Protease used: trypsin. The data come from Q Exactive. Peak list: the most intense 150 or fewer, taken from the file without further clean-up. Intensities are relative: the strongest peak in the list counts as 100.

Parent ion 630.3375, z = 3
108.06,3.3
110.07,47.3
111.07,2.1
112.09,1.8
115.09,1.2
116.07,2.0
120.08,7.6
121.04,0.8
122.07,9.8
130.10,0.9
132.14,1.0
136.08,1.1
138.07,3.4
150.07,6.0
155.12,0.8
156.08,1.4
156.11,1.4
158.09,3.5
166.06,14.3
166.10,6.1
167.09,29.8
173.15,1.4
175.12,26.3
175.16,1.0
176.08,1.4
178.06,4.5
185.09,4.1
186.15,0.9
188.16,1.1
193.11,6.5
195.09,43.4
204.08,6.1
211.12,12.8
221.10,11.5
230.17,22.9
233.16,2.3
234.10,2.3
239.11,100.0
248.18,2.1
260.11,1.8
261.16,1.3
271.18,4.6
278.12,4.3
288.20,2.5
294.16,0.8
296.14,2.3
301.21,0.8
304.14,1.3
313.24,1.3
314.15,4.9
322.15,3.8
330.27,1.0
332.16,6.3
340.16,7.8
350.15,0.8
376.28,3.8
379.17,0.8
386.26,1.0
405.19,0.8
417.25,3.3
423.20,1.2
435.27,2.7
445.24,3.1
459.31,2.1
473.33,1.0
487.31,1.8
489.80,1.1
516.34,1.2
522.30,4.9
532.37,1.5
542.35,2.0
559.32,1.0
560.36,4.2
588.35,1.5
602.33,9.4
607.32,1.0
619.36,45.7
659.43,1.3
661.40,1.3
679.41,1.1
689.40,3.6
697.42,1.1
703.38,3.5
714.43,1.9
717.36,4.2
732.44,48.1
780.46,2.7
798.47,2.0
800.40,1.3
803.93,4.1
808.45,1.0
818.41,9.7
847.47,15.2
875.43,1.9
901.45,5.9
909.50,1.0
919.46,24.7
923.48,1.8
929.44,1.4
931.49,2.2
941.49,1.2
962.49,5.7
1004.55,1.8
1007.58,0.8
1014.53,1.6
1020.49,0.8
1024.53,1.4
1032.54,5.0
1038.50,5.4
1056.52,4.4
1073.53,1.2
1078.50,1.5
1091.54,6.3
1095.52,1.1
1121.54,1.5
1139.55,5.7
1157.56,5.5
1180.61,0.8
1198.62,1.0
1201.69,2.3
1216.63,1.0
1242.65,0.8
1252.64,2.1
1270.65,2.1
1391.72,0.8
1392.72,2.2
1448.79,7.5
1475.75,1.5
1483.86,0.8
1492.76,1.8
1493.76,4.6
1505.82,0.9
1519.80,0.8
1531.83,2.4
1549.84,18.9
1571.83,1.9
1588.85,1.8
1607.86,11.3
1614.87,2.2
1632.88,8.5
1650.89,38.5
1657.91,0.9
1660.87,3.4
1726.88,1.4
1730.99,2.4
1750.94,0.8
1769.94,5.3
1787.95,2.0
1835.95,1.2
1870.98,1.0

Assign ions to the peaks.
175.12 = y1 +R | 288.20 = y2 +I | 435.27 = y3 +F | 522.30 = y4 +S | 619.36 = y5 +P | 732.44 = y6 +I | 847.47 = y7 +D | 962.49 = y8 +D | 1091.54 = y9 +E | 1448.79 = y10 +K[TMT6plex] | 1549.84 = y11 +T | 1650.89 = y12 +T | 1787.95 = y13 +H | 239.11 = b2 +TH | 340.16 = b3 +T | 798.47 = b5 +TK[TMT6plex] | 1157.56 = b8 +EDD | 1270.65 = b9 +I | 158.09 = y1-NH3 | 271.18 = y2-NH3 | 602.33 = y5-NH3 | 714.43 = y6-H2O | 1073.53 = y9-H2O | 1531.83 = y11-H2O | 1632.88 = y12-H2O | 1769.94 = y13-H2O | 221.10 = b2-H2O | 322.15 = b3-H2O | 423.20 = b4-H2O | 780.46 = b5-H2O | 909.50 = b6-H2O | 1024.53 = b7-H2O | 1139.55 = b8-H2O | 1252.64 = b9-H2O | 211.12 = a2 | 1242.65 = a9 | 185.09 = int. PS | 233.16 = int. FI-CO | 261.16 = int. FI | 314.15 = int. PSF-H2O | 332.16 = int. PSF | 445.24 = int. IPSF | 459.31 = int. TK[TMT6plex] | 487.31 = int. K[TMT6plex]E | 542.35 = int. TTK[TMT6plex]-H2O | 560.36 = int. TTK[TMT6plex] | 588.35 = int. TK[TMT6plex]E | 689.40 = int. TTK[TMT6plex]E | 697.42 = int. HTTK[TMT6plex] | 703.38 = int. TK[TMT6plex]ED | 717.36 = int. K[TMT6plex]EDD | 110.07 = imm. H | 112.09 = imm. R-NH3 | 120.08 = imm. F | 230.17 = tag ion | 111.07 = imm. H 13C

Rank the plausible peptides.
THTTK[TMT6plex]EDDIPSFIR
Estimated confidence: 99%

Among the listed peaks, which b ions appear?
b2, b3, b5, b8 and b9.